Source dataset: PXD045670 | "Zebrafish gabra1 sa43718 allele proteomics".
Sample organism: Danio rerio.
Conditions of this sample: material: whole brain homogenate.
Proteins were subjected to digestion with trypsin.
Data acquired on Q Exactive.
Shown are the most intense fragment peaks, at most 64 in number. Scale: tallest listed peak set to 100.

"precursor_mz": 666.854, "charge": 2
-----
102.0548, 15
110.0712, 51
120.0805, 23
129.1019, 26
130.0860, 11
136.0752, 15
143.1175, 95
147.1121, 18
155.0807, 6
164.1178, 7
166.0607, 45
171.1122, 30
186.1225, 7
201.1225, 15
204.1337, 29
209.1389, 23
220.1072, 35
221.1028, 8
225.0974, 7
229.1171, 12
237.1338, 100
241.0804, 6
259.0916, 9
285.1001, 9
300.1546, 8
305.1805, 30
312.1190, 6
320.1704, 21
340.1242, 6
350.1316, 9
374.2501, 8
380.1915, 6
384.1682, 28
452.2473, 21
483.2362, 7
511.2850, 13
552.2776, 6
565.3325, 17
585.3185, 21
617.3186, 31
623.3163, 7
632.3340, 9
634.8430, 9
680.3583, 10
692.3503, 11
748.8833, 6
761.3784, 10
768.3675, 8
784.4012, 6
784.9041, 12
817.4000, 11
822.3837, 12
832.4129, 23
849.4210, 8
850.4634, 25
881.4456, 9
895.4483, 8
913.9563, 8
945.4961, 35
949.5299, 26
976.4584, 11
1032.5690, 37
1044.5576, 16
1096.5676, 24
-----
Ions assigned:
147.11: y1
204.13: y2
305.18: y3
452.25: y4
565.33: y5
680.36: y6
850.46: y8
949.53: y9
1096.57: y10
617.32: y11^2+
237.13: b2
384.17: b3
483.24: b4
768.37: b7
881.45: b8
129.10: y1-H2O
130.09: y1-NH3
186.12: y2-H2O
1032.57: y10-CH4SO
585.32: y11-CH4SO^2+
320.17: b3-CH4SO
209.14: a2
143.12: internal GI-CO
171.11: internal GI
201.12: internal ID-CO
229.12: internal ID
285.10: internal HM(+15.99)
110.07: Imm-H
120.08: Imm-F
First choice: VHM(+15.99)VGIDIFTGK (prob. 99%)
Molecular formula: C60H97N15O17S | Monoisotopic mass: 1331.6908 Da | Backbone bonds with an ion: 10 of 11 | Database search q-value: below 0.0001 | From protein: Eukaryotic translation initiation factor 5A-2 isoform X1 (eif5a2, A0AC58GMW1) | Location: 57-68 | Taxon: Danio rerio | Neutral mass: 1331.693 Da